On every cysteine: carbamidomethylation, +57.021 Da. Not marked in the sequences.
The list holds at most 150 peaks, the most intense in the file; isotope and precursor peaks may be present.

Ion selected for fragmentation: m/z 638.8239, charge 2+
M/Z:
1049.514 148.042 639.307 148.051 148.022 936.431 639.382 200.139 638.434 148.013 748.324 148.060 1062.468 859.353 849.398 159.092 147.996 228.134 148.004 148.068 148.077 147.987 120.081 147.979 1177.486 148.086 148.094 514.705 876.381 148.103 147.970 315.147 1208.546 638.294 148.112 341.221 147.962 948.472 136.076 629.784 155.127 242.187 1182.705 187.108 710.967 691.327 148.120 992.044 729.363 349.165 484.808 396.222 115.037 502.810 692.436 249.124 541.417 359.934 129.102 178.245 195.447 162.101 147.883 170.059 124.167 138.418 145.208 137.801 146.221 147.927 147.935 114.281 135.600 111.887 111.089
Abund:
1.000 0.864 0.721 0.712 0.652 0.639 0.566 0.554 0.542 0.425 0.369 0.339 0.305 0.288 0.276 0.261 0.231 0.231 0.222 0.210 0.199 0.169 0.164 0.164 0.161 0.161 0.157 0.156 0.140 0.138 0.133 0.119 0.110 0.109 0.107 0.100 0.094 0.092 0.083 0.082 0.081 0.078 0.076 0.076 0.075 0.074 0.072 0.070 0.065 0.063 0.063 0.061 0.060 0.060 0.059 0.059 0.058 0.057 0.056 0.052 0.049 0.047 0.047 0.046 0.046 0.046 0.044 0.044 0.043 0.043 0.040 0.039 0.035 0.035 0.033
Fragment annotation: {"691.327": "y(5)", "849.398": "y(7) +SA", "936.431": "y(8) +S", "1049.514": "y(9) +L", "228.134": "b(2) +NI", "341.221": "b(3) +L", "200.139": "a(2)", "136.076": "Y immonium"}
Rank 1: NILSSADYVER[Label:13C(6)15N(4)] (confidence 50%)
Measured neutral mass: 1275.633 Da

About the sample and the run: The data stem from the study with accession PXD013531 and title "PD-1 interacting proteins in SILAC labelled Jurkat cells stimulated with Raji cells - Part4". Material from Homo sapiens was analysed. Sample conditions: strain: Jurkat T cells with heavy-labelled Raji B cells; material: PD-1-OST affinity-purified complexes from cell lysate; extract: Strep-Tactin affinity purification. The peptides result from digestion with trypsin. MS/MS acquired on Orbitrap Fusion Lumos. Fragment peaks have been charge-reduced to 1+ wherever their charge could be determined.